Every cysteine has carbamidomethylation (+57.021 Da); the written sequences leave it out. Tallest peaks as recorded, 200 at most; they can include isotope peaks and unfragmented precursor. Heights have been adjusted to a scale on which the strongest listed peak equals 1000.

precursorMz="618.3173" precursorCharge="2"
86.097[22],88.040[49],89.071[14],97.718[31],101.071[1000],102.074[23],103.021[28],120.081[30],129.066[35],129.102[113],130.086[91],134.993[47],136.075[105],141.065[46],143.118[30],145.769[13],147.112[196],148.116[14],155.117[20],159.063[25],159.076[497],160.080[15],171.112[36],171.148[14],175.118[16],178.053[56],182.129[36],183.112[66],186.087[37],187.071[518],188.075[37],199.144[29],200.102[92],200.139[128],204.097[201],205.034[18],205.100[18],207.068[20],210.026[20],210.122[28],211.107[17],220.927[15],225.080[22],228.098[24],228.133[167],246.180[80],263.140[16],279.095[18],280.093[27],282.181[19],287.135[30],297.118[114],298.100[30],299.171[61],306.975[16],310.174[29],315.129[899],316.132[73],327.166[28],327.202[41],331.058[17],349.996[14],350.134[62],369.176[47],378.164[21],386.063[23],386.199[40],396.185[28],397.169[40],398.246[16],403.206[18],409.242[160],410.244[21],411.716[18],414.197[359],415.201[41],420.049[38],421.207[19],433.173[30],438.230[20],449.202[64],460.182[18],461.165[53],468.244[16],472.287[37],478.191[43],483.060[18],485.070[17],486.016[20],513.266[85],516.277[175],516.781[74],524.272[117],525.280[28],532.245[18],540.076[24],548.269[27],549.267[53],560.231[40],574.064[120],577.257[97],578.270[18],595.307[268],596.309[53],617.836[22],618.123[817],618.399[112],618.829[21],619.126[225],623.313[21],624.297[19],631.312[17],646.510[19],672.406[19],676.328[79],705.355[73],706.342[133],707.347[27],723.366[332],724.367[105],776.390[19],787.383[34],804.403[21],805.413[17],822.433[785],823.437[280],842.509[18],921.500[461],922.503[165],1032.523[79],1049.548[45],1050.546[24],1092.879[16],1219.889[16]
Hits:
- DAQVVQADYVK: high, 99%
Mods: none
Formula: C54H86N14O19
Calculated monoisotopic mass: 1234.6194 Da
Mass error: +0.6 ppm
Labelled peaks:
m/z 147.112: y1
m/z 246.180: y2
m/z 409.242: y3
m/z 524.272: y4
m/z 595.307: y5
m/z 723.366: y6
m/z 822.433: y7
m/z 411.716: y7++
m/z 921.500: y8
m/z 1049.548: y9
m/z 187.071: b2
m/z 315.129: b3
m/z 414.197: b4
m/z 513.266: b5
m/z 129.102: y1-H2O
m/z 130.086: y1-NH3
m/z 705.355: y6-H2O
m/z 706.342: y6-NH3
m/z 403.206: y7-NH3++
m/z 1032.523: y9-NH3
m/z 516.277: y9-H2O++
m/z 297.118: b3-H2O
m/z 298.100: b3-NH3
m/z 396.185: b4-H2O
m/z 397.169: b4-NH3
m/z 623.313: b6-H2O
m/z 624.297: b6-NH3
m/z 88.040: a1
m/z 159.076: a2
m/z 287.135: a3
m/z 386.199: a4
m/z 171.148: internal VV-CO
m/z 199.144: internal VV
m/z 200.102: internal AQ
m/z 200.139: internal QV-CO
m/z 228.133: internal QV
m/z 263.140: internal YV
m/z 279.095: internal DY
m/z 299.171: internal AQV
m/z 327.202: internal QVV
m/z 350.134: internal ADY
m/z 378.164: internal DYV
m/z 449.202: internal ADYV
m/z 478.191: internal QADY
m/z 101.071: imm(Q)
m/z 136.075: imm(Y)
m/z 102.074: imm(Q) isotope
m/z 148.116: y1 isotope
m/z 160.080: a2 isotope
m/z 188.075: b2 isotope
m/z 316.132: b3 isotope
m/z 410.244: y3 isotope
m/z 415.201: b4 isotope
m/z 516.781: y9-H2O++ isotope
m/z 525.280: y4 isotope
m/z 596.309: y5 isotope
m/z 707.347: y6-NH3 isotope
m/z 724.367: y6 isotope
m/z 823.437: y7 isotope
m/z 922.503: y8 isotope
m/z 1050.546: y9 isotope

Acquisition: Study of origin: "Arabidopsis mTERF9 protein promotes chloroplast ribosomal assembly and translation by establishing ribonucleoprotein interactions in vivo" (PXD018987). Species: Arabidopsis thaliana. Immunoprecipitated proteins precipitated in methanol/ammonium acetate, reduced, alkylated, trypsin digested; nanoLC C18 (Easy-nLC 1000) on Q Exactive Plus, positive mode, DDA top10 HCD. Proteins were cut into peptides with trypsin.